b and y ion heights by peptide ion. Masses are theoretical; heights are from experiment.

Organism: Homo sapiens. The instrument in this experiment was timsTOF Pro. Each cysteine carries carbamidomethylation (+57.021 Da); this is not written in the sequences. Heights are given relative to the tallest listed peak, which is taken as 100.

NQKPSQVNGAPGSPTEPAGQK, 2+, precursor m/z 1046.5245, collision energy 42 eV
827.43/100 "y8",
896.46/83 "b8",
500.28/70 "y5",
332.19/43 "y3",
1024.52/39 "b10",
1068.53/19 "y11"

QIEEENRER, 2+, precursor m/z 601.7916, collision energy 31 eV
304.16/100 "y2",
899.42/37 "b7",
500.24/29 "b4",
1028.46/28 "b8",
242.15/20 "b2",
832.39/17 "y6",
961.43/14 "y7",
371.19/12 "b3",
574.31/5 "y4"

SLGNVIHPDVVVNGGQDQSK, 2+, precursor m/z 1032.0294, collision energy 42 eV
721.40/100 "b7",
1032.55/73 "b10",
471.26/71 "b5",
1342.66/71 "y13",
362.20/66 "y3",
584.34/52 "b6",
477.23/39 "y4",
1031.51/27 "y10"

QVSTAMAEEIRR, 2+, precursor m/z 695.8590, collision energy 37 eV
573.35/100 "y4",
904.47/90 "y7",
818.37/88 "b8",
315.17/86 "b3",
702.39/84 "y5",
773.43/73 "y6",
1163.58/69 "y10",
975.50/57 "y8",
331.22/53 "y2",
444.30/45 "y3",
1076.55/45 "y9"

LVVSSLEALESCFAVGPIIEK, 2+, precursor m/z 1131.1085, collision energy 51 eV
656.40/100 "y6",
1506.75/62 "b14",
389.24/58 "y3",
799.46/55 "b8",
1041.58/55 "b10",
502.32/53 "y4",
912.54/53 "b9",
728.42/50 "b7",
486.29/45 "b5",
276.16/44 "y2",
755.47/44 "y7",
973.57/44 "y9",
1133.60/44 "y10",
1128.61/36 "b11",
399.26/33 "b4",
826.50/28 "y8",
599.38/26 "y5",
1349.68/25 "y12",
1220.63/19 "y11",
1462.76/17 "y13",
1533.80/9 "y14"

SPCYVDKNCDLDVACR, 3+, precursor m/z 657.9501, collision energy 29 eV
620.28/100 "y5",
505.26/98 "y4",
406.19/83 "y3",
942.91/62 "y15++",
504.72/60 "y8++",
508.19/60 "b4",
683.30/54 "y11++",
620.24/53 "b10++",
814.36/52 "y13++",
1122.47/51 "y9",
607.25/49 "b5",
894.38/47 "y14++",
335.15/45 "y2",
732.83/44 "y12++",
1365.59/44 "y11",
625.78/41 "y10++",
367.19/39 "y6++",
734.30/38 "b12++",
345.12/37 "b3",
482.71/37 "b8++",
964.42/36 "b8",
733.37/35 "y6",
562.73/31 "b9++",
1250.56/30 "y10",
1239.48/25 "b10",
1124.45/23 "b9",
676.78/22 "b11++",
848.39/19 "y7",
722.28/13 "b6",
1008.42/11 "y8",
561.74/10 "y9++",
850.38/10 "b7"

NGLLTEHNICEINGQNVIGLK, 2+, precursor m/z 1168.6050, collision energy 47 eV
317.22/100 "y3",
771.47/100 "y7",
529.37/96 "y5",
643.41/95 "y6",
628.33/87 "b6",
992.52/80 "b9",
430.30/76 "y4",
765.39/64 "b7",
942.54/58 "y9",
828.49/38 "y8",
1281.59/38 "b11"